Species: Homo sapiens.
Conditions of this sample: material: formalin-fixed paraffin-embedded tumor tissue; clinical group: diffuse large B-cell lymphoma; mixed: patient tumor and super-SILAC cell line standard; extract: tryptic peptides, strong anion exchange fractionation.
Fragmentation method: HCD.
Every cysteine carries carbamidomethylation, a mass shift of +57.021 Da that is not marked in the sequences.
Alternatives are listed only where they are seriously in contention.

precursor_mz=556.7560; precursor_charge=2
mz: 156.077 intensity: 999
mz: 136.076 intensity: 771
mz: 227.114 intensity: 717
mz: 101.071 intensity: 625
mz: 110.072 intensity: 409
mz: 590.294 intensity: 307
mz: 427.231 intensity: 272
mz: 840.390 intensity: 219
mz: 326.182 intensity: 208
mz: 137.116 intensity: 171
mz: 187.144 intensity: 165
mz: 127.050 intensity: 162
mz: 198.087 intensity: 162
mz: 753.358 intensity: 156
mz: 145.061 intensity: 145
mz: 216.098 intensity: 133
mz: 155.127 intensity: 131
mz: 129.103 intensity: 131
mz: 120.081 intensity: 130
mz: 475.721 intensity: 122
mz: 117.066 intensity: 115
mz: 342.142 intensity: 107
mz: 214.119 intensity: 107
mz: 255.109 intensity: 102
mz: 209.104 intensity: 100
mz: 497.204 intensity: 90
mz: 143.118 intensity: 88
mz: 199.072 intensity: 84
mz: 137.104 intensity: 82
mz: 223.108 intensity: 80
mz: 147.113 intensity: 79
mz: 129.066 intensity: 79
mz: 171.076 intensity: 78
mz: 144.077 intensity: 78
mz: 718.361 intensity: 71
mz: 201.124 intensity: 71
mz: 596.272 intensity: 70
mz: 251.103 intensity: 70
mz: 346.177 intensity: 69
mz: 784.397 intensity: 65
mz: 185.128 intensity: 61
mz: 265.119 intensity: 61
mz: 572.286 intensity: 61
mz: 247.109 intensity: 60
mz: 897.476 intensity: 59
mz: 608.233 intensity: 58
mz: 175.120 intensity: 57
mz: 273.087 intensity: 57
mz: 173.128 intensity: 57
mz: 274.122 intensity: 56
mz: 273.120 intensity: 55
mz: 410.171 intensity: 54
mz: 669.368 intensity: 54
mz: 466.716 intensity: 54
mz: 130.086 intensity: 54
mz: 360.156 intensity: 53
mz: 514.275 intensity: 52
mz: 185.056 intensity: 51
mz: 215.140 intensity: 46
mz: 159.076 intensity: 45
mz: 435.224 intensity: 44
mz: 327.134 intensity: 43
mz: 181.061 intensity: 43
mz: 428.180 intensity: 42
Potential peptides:
#1 GSQSYYTVAH (0.99)
Modifications: none
Elemental formula: C49H69N13O17
Error: +3.6 ppm
Bonds covered: 8 of 9
From protein: SWI/SNF-related matrix-associated actin-dependent regulator of chromatin subfamily A member 2 (SMARCA2, P51531)
Position in protein: 697-706
Protein's organism: Homo sapiens
Order taken from the database: G1-S2
Interpreted peaks:
101.071  imm(Q)
110.072  imm(H)
117.066  a2
127.050  b2-H2O
136.076  imm(Y)
145.061  b2
156.077  y1
173.128  TV-CO internal
198.087  SQ-H2O internal
201.124  TV internal
209.104  y2-H2O
216.098  SQ internal
223.108  SY-CO internal
227.114  y2
247.109  YT-H2O internal
251.103  SY internal
255.109  b3-H2O
265.119  YT internal
273.120  b3
326.182  y3
327.134  YY internal
342.142  b4-H2O
360.156  b4
410.171  YYT-H2O internal
427.231  y4
428.180  YYT internal
435.224  YTVA internal
475.721  y8-H2O++
572.286  y5-H2O
590.294  y5
753.358  y6
840.390  y7